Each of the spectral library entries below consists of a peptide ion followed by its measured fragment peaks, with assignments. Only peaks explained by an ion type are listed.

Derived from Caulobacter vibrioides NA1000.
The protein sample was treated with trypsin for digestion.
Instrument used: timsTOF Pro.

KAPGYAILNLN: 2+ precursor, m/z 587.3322
928.523 ... 100 "b9"
701.396 ... 93 "b7"
814.484 ... 67 "b8"
502.262 ... 42 "int. PGYAI"
911.495 ... 36 "b9-17"
578.325 ... 29 "parent-18^2"
615.345 ... 27 "int. PGYAIL"
684.370 ... 24 "b7-17"
571.288 ... 10 "b6-17"
1041.620 ... 9 "b10"
1024.568 ... 9 "b10-17"
974.521 ... 8 "y9"
500.247 ... 7 "b5-17"
673.402 ... 6 "a7"
246.142 ... 5 "y2"
957.506 ... 5 "y9-17"
461.271 ... 5 "int. YAIL"
360.181 ... 4 "y3"
Confidence: good, 95%

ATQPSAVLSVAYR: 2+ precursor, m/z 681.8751
1062.595 ... 100 "y10"
587.321 ... 31 "y11-17^2"
531.802 ... 26 "y10^2"
708.410 ... 22 "y6"
586.823 ... 20 "y11-18^2"
807.478 ... 19 "y7"
965.538 ... 17 "y9"
1190.649 ... 16 "y11"
283.136 ... 11 "b3-18"
1044.585 ... 11 "y10-18"
595.320 ... 8 "y5"
409.217 ... 7 "y3"
655.339 ... 6 "b7"
595.832 ... 4 "y11^2"
673.356 ... 4 "parent-17^2"
355.199 ... 4 "int. PSAV"
672.875 ... 4 "parent-18^2"
637.838 ... 3 "y12-17^2"
627.343 ... 3 "a7"
790.445 ... 3 "y7-17"
637.338 ... 3 "b7-18"
483.273 ... 3 "y9^2"
Confidence: firm, 99%

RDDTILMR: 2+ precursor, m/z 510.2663
1019.526 ... 100 "parent"
501.755 ... 10 "parent-17^2"
387.160 ... 6 "b3"
714.376 ... 6 "b6"
601.293 ... 3 "b5"
633.370 ... 3 "y5"
573.298 ... 3 "a5"
686.379 ... 3 "a6"
748.399 ... 2 "y6"
488.210 ... 2 "b4"
419.245 ... 1 "y3"
Confidence: firm, 99%

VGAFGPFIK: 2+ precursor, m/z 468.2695
779.440 ... 100 "y7"
708.409 ... 77 "y6"
836.463 ... 75 "y8"
561.339 ... 40 "y5"
407.268 ... 22 "y3"
691.382 ... 20 "y6-17"
504.314 ... 18 "y4"
Confidence: firm, 99%

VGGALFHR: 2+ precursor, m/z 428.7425
757.408 ... 100 "y7"
700.387 ... 34 "y6"
459.244 ... 31 "y3"
572.328 ... 25 "y4"
740.382 ... 8 "y7-17"
643.367 ... 8 "y5"
312.175 ... 6 "y2"
442.217 ... 6 "y3-17"
295.150 ... 5 "y2-17"
555.303 ... 5 "y4-17"
683.359 ... 4 "y6-17"
856.474 ... 2 "parent"
Confidence: firm, 99%

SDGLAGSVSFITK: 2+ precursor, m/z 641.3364
838.463 ... 100 "y8"
909.506 ... 91 "y9"
260.085 ... 48 "b3"
781.444 ... 44 "y7"
345.174 ... 40 "a4"
595.341 ... 27 "y5"
694.408 ... 23 "y6"
373.172 ... 17 "b4"
632.333 ... 17 "parent-18^2"
426.195 ... 16 "b5-18"
248.157 ... 14 "y2"
416.213 ... 12 "a5"
632.822 ... 11 "parent-17^2"
203.066 ... 11 "b2"
1079.607 ... 8 "y11"
355.159 ... 7 "b4-18"
483.210 ... 5 "b6-18"
820.447 ... 5 "y8-18"
444.212 ... 5 "b5"
501.232 ... 4 "b6"
Confidence: firm, 99%